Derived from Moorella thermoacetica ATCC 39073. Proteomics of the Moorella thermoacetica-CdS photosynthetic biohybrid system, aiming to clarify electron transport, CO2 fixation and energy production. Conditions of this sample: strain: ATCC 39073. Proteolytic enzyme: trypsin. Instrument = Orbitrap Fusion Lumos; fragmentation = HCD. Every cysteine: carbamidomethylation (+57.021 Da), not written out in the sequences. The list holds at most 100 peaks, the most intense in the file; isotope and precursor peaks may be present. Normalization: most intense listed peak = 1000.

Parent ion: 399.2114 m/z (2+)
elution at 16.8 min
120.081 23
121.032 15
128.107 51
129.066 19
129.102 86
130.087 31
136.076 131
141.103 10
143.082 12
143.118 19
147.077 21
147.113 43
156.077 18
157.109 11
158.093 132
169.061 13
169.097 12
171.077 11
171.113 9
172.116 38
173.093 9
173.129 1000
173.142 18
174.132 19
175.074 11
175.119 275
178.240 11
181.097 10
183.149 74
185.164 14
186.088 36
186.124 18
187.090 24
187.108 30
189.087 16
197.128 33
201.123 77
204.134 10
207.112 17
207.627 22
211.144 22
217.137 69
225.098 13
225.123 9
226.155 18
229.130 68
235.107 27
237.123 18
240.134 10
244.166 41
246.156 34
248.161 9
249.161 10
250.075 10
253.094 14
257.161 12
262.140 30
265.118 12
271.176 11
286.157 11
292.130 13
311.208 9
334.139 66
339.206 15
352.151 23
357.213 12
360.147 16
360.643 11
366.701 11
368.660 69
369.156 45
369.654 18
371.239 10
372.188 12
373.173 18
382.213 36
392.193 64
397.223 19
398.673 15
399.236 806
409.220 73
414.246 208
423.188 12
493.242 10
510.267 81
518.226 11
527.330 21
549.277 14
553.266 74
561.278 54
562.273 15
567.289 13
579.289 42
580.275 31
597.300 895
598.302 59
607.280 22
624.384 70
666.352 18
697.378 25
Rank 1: SISTYAR
Reliability: low
Next best: SLSTYAR (low)
These differ only by I and L, which have the same mass.
Neutral mass: 796.408 Da
Peak annotations, assuming the first:
- imm(Y), 136.076
- y1-H2O, 157.109
- y1-NH3, 158.093
- int(ST-H2O), 171.077
- a2, 173.129
- a2 M+1, 174.132
- y1, 175.119
- int(ST), 189.087
- b2, 201.123
- int(YA-CO), 207.112
- y2-NH3, 229.130
- int(YA), 235.107
- int(TY-CO), 237.123
- y2, 246.156
- int(TY), 265.118
- int(STY-H2O), 334.139
- int(STY), 352.151
- y3-NH3, 392.193
- y3, 409.220
- int(STYA), 423.188
- y4-NH3, 493.242
- y4, 510.267
- y5-H2O, 579.289
- y5-NH3, 580.275
- y5, 597.300
- y5 M+1, 598.302